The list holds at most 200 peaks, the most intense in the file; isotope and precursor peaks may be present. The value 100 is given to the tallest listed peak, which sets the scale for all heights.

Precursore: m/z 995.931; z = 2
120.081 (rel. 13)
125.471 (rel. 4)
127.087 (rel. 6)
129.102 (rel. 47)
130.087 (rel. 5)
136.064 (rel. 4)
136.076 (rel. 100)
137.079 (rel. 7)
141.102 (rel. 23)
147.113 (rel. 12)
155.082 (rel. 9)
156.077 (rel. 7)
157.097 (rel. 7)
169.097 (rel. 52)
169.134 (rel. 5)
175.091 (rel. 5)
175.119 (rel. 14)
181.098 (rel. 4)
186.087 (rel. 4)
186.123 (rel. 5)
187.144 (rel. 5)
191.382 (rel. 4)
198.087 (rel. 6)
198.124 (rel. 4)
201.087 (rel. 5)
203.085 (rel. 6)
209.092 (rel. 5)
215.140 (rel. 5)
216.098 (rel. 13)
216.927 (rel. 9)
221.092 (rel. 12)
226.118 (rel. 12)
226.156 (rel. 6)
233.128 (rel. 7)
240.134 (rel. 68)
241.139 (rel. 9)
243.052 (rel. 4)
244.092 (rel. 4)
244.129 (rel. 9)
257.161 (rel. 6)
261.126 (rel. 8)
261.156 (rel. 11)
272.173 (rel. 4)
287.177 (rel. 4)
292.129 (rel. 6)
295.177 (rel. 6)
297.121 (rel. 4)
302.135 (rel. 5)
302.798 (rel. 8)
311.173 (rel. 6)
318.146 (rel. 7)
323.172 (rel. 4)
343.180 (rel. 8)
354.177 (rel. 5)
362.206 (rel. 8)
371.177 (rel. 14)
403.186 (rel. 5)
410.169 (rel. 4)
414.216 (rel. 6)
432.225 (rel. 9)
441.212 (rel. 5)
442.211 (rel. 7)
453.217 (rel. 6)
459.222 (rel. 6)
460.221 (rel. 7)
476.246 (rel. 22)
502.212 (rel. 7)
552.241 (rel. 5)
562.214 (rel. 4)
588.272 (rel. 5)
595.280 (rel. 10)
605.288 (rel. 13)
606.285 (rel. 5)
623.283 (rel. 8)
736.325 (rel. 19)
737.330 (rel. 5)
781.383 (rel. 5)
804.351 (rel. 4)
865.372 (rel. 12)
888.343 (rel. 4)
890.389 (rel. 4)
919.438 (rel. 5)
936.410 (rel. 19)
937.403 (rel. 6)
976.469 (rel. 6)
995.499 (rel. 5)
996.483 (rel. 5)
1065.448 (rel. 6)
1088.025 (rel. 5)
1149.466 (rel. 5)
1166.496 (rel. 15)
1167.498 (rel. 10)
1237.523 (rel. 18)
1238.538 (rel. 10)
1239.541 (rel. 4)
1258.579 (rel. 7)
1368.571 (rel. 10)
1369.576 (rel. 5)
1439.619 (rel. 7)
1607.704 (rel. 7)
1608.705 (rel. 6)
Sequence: YGYPAAMATEAEMENTNK (firm, 99%)
Intensity explained: 54%
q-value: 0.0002
Observed mass: 1989.847 Da
Order taken from the database: Y1-G2, P4-A5
Marked peaks: 136.076 [Imm-Y]; 240.134 [internal-PAA]; 129.102 [y1-H2O]; 476.246 [y4]; 736.325 [y6]; 936.410 [y8]; 1237.523 [y11]; 1166.496 [y10]; 371.177 [internal-PAAM]; 605.288 [y5]; 221.092 [b2]; 147.113 [y1]; 865.372 [y7]; 261.156 [y2]; 1167.498 [y10 13C]; 1368.571 [y12]; 244.129 [y2-NH3]; 241.139 [internal-PAA 13C]; 623.283 [b6]; 362.206 [y3]; 137.079 [Imm-Y 13C]; 1439.619 [y13]; 1607.704 [y15]; 318.146 [internal-GYP]; 442.211 [internal-PAAMA]; 1065.448 [y9]; 203.085 [b2-H2O]; 459.222 [y4-NH3]; 1608.705 [y15 13C]; 1369.576 [y12 13C]; 130.087 [y1-NH3]; 1149.466 [y10-NH3]; 302.135 [internal-ATE]; 737.330 [y6 13C]; 552.241 [b5]; 804.351 [y15++]

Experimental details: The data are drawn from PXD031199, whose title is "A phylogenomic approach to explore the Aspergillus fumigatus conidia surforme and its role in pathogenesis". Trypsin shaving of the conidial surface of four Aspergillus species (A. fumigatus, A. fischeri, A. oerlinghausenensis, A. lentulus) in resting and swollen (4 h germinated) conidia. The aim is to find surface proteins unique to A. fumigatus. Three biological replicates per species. Experimental condition: material: conidial surface peptides (trypsin shaving); medium: potato dextrose agar. The proteins underwent trypsin digestion. Data acquired on Q Exactive HF.